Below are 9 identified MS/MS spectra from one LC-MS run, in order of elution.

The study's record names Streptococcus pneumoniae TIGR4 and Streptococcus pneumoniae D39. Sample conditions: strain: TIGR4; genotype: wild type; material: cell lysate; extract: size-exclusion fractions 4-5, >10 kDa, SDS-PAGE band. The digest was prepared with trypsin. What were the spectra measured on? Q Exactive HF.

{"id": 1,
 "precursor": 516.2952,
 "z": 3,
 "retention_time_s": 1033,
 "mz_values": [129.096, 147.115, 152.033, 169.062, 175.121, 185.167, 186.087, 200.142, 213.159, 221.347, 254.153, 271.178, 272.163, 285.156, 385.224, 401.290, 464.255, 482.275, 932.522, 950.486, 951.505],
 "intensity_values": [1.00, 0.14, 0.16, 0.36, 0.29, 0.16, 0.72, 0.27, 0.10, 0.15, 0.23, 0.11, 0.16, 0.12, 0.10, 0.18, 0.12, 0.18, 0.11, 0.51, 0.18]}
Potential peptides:
* GQVIAKPGSINPHTK, probable
Explained intensity: 32%
Order not fixed by the main ion series: G1-Q2, I4-N11, H13-T14
Labelled peaks:
- b2, 186.087
- b2-NH3, 169.062
- y4, 482.275
- y1, 147.115
- y4-H2O, 464.255
- b3, 285.156
- y3, 385.224

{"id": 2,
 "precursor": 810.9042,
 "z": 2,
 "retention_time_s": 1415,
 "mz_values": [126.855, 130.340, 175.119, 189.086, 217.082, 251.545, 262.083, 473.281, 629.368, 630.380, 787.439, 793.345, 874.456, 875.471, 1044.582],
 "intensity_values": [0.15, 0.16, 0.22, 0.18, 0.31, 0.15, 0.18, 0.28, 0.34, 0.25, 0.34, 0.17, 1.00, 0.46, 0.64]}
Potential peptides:
* SEVNM[+15.9949]GLSSAGVAVQR, probable
Explained intensity: 51%
Order not fixed by the main ion series: S1-E2, V3-M5, G6-S8, S9-A10, G11-V12, A13-Q15
Labelled peaks:
- y11, 1044.582
- y6, 629.368
- y8, 787.439
- b2, 217.082
- y4, 473.281
- y1, 175.119
- a2, 189.086
- internal NM[+15.9949], 262.083

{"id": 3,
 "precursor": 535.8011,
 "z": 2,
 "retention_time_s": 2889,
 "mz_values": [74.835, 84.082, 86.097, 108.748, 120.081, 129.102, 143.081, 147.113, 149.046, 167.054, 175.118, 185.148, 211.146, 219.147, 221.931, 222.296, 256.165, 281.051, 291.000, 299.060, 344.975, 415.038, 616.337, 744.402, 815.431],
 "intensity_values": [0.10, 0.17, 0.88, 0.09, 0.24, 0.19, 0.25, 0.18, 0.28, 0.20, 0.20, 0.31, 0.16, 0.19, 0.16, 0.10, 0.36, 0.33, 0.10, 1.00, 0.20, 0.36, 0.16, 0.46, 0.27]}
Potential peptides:
* AALAGAQEAIR, confident
Explained intensity: 37%
Order not fixed by the main ion series: G5-A6, Q7-I10
Labelled peaks:
- imm L/I, 86.097
- y7, 744.402
- b3, 256.165
- y8, 815.431
- b2, 143.081
- y1, 175.118
- y5, 616.337

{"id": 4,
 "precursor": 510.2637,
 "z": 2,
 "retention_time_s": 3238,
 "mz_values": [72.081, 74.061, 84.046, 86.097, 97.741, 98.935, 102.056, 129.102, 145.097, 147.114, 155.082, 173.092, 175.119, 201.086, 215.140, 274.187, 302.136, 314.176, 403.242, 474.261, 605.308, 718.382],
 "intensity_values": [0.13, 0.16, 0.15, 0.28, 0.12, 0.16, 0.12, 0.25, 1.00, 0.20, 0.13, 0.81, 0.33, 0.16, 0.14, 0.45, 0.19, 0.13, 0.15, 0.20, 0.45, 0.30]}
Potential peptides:
* TAELMAEVR, confident
Explained intensity: 78%
Order not fixed by the main ion series: T1-A2, A6-E7
Labelled peaks:
- a2, 145.097
- b2, 173.092
- y2, 274.187
- y5, 605.308
- y1, 175.119
- y6, 718.382
- imm L/I, 86.097
- y4, 474.261
- b3, 302.136
- a1, 74.061
- internal AE, 201.086
- b2-H2O, 155.082
- imm V, 72.081
- imm E, 102.056

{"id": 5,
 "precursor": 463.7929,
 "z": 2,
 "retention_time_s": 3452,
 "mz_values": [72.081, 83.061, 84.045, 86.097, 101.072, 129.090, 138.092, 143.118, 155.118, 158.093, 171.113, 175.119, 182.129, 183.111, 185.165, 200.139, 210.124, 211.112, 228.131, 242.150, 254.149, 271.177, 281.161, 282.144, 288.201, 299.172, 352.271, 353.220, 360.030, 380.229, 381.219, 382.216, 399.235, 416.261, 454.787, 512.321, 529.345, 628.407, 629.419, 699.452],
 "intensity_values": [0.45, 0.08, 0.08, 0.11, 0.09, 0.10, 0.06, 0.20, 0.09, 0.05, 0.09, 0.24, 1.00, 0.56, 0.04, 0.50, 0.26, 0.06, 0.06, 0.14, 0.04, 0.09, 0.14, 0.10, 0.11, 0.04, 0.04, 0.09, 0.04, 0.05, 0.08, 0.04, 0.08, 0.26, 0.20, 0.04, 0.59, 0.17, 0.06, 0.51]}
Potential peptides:
* QVAVLQIR, confident
Explained intensity: 68%
Order not fixed by the main ion series: Q1-V2
Labelled peaks:
- y4, 529.345
- y6, 699.452
- a2, 200.139
- imm V, 72.081
- b2-H2O, 210.124
- y3, 416.261
- y1, 175.119
- precursor-H2O 2+, 454.787
- internal VA-CO, 143.118
- y5, 628.407
- internal LQ, 242.150
- b3-H2O, 281.161
- imm L/I, 86.097
- y2, 288.201
- b3-NH3, 282.144
- a3, 271.177
- internal VA, 171.113
- a1, 101.072
- b4-NH3, 381.219
- y3-NH3, 399.235
- imm Q-NH3, 84.045
- b2, 228.131
- b2-NH3, 211.112
- b4-H2O, 380.229
- y1-NH3, 158.093
- y4-NH3, 512.321
- b3, 299.172

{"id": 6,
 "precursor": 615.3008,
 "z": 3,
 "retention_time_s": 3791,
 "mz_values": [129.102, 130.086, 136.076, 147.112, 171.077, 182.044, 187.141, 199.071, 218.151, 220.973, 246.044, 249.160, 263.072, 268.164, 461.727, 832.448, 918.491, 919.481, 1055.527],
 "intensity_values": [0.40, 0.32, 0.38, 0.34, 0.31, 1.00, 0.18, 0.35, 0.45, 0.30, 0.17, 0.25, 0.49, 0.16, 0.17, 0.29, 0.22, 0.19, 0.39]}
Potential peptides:
* DM[+15.9949]YLLHHEEIESLAK, probable
Explained intensity: 53%
Order not fixed by the main ion series: D1-M2, Y3-H6, E8-L13
Labelled peaks:
- b2, 263.072
- y2, 218.151
- y1-H2O, 129.102
- y9, 1055.527
- imm Y, 136.076
- b2-CH4SO, 199.071
- y1, 147.112
- y1-NH3, 130.086
- y8, 918.491

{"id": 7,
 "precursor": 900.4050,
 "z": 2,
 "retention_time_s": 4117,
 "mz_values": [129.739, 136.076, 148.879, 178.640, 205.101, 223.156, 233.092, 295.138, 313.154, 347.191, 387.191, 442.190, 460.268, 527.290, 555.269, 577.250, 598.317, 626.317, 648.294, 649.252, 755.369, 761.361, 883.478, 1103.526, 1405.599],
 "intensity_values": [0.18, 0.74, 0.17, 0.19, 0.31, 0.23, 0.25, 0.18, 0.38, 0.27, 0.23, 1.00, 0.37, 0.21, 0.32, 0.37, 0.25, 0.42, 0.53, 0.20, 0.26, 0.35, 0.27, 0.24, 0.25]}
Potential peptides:
* MTYSDVNDILAGDEEK, probable
Explained intensity: 37%
Order not fixed by the main ion series: M1-T2, Y3-V6, N7-I9, G12-K16
Labelled peaks:
- imm Y, 136.076
- y6, 648.294
- y5, 577.250
- y7, 761.361
- a2, 205.101
- b2, 233.092
- y10, 1103.526
- y3-H2O, 387.191

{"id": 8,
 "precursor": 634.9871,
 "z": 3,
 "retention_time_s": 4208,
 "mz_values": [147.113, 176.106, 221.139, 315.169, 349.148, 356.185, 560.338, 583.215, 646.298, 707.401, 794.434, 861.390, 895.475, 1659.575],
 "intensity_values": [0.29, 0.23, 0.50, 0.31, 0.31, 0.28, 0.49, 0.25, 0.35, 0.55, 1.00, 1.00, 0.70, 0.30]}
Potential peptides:
* KGTEETTNFTSFSNLVK, probable
Explained intensity: 72%
Order not fixed by the main ion series: K1-T6, T7-N8, S13-V16
Labelled peaks:
- y7, 794.434
- b8, 861.390
- y8, 895.475
- y6, 707.401
- y5, 560.338
- b6, 646.298
- internal FSN, 349.148
- y1, 147.113

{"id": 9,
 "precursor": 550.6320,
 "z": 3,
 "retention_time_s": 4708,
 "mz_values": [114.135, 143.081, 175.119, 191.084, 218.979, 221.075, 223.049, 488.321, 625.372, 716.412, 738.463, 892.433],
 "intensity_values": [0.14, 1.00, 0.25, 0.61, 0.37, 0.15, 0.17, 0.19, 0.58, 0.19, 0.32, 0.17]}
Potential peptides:
* SMLDLTNHIHSLLR, probable
Explained intensity: 52%
Order not fixed by the main ion series: S1-M2, L3-H8, S11-L13
Labelled peaks:
- a2, 191.084
- y5, 625.372
- y6, 738.463
- y1, 175.119
- y12 2+, 716.412
- y4, 488.321